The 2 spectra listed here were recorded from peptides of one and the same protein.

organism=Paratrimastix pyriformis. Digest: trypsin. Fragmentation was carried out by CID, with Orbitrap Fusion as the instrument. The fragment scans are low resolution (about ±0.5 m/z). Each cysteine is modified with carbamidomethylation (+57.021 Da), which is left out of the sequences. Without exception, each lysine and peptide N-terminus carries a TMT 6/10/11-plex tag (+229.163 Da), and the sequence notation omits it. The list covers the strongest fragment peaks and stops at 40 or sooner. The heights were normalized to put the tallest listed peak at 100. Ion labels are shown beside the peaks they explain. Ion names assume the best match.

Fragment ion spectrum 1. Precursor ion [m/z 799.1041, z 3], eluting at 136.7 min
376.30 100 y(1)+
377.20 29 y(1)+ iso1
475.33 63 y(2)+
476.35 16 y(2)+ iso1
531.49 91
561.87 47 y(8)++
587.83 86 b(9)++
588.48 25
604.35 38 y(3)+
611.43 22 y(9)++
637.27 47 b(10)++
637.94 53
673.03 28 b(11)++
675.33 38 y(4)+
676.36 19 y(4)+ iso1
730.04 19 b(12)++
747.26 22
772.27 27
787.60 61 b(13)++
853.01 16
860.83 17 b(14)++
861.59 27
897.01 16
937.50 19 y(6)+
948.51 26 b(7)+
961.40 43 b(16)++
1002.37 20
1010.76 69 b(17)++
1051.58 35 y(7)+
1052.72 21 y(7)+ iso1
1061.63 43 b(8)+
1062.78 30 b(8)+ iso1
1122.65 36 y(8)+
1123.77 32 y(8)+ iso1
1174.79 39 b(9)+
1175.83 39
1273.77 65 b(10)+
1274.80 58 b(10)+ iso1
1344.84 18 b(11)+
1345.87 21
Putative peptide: AGTIFDNIIVANDM(ox)AEVK, very strong, 99%

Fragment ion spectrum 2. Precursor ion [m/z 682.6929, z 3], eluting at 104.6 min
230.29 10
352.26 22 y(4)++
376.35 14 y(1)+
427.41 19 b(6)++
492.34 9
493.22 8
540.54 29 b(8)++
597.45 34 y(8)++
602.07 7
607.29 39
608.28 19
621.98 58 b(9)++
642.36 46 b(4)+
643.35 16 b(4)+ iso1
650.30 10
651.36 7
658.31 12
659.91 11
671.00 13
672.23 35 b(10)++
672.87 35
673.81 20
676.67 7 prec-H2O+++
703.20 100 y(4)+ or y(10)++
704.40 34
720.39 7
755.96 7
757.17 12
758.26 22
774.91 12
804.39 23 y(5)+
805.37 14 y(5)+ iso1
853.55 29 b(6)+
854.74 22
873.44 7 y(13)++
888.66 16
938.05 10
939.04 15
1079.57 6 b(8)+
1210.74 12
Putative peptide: APMIPNPEYTPDDK, very strong, 99%

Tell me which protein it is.
Calnexin 1 (PAPYR_8154, A0ABQ8UFE8).

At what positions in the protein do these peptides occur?
APMIPNPEYTPDDK (330-343), AGTIFDNIIVANDMAEVK (362-379).

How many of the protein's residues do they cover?
Of 877 residues, they cover 32 (4%).